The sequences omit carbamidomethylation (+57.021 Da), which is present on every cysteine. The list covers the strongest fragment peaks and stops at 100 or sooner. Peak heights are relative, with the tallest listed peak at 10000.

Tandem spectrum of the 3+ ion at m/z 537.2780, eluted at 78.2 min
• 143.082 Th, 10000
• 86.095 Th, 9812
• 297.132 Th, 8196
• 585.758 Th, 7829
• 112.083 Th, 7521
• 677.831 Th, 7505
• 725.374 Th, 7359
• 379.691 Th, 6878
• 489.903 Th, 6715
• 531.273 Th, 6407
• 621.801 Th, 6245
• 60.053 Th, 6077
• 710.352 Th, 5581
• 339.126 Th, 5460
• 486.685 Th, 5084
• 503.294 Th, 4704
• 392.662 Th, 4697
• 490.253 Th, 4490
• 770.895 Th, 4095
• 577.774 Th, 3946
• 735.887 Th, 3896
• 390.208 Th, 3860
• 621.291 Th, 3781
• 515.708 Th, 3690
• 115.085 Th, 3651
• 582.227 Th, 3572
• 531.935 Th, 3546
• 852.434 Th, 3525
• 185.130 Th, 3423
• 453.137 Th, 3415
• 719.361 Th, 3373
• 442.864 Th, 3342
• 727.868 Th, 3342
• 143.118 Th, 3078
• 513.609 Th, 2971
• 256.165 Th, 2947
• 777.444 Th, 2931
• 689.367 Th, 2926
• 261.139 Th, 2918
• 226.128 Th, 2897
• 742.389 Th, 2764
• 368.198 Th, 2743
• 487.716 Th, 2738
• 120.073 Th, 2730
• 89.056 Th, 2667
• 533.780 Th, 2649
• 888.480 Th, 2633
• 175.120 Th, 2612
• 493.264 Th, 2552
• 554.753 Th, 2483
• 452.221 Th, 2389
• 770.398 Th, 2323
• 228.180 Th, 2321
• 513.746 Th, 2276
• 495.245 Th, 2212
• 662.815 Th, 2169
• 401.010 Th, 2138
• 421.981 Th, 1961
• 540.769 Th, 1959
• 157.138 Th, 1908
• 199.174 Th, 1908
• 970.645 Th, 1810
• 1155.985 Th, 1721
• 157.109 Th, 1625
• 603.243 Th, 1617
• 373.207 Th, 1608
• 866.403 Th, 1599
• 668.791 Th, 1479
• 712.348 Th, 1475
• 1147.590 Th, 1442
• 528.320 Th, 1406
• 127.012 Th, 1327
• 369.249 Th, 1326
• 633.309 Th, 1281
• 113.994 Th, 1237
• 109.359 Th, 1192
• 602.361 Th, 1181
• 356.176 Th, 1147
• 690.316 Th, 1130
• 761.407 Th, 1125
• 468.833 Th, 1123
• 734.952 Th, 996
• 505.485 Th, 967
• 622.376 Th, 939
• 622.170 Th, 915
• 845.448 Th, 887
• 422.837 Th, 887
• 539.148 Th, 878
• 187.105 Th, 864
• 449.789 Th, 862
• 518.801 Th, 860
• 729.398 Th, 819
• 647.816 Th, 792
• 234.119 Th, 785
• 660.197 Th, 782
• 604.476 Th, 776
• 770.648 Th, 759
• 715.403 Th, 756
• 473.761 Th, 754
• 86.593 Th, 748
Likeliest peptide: AALIADVAASSVLQSR with a calcium ion in place of two protons (+37.947 Da); the site is not settled
Confidence: 40%
Runners-up: another sequence or form [60%]
Observed mass: 1608.812 Da
Marked peaks:
L/I immonium 86.095
a2 115.085
b2 143.082
y1-H2O 157.109
y1 175.120
b3 256.165
b4 369.249
y3 390.208
y4 503.294
precursor-H2O³⁺ 531.273
y5 602.361
y12²⁺ 621.291
y13²⁺ 677.831
y14-H2O²⁺ 725.374

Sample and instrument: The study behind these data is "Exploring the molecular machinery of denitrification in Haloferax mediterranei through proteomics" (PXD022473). Organism: Haloferax mediterranei ATCC 33500. The sample: strain: R-4 (ATCC 33500); material: membrane fraction (detergent micelles); genotype: wild type; treatment: anaerobic with 50 mM nitrate (denitrifying); time: 6 days anaerobic incubation; medium: 20% salt water with 0.5% yeast extract; extract: Triton X-100 solubilised membrane proteins; method: reversed-phase peptide LC, positive ESI QTOF, Auto MS/MS. Protease used: trypsin. Acquired with CID fragmentation.